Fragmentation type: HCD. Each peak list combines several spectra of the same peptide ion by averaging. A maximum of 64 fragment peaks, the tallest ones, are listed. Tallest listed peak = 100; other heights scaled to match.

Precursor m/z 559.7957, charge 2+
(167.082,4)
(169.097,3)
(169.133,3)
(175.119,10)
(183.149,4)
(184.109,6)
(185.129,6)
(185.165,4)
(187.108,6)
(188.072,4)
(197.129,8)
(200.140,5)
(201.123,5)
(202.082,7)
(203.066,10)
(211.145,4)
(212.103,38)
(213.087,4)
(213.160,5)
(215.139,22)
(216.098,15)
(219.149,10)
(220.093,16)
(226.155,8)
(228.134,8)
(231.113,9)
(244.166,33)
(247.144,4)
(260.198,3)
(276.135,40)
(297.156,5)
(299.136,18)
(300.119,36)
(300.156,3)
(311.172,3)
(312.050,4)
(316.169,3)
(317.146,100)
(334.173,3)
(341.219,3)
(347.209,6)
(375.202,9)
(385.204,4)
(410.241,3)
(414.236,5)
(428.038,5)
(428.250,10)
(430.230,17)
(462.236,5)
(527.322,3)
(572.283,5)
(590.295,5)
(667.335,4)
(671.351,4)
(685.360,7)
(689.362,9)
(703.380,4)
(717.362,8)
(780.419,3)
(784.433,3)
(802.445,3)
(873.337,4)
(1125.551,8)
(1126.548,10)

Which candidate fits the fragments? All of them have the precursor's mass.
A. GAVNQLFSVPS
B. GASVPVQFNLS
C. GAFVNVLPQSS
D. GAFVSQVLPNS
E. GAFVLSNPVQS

Option: D; peptide: GAFVSQVLPNS.

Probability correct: 0.99
Peak annotations: y3 (317.146), b3 (276.135), internal PN (212.103), y3-NH3 (300.119), y3-H2O (299.136), y4 (430.230), y2 (220.093), internal SQ (216.098), y2-NH3 (203.066), internal FV-CO (219.149), internal SQVL (428.250), b4 (375.202), b7 (689.362), internal QV (228.134), y2-H2O (202.082), a4 (347.209), internal PN-CO (184.109), internal VS (187.108), b6-H2O (572.283), internal VL (213.160), b5 (462.236), b6 (590.295), internal QV-CO (200.140), internal VSQV (414.236), internal VL-CO (185.165), internal LP (211.145), internal FV (247.144), b7-H2O (671.351), internal LP-CO (183.149), internal VS-H2O (169.097), internal FVS (334.173), internal QVL (341.219), b8 (802.445), b8-H2O (784.433), internal FVS-H2O (316.169)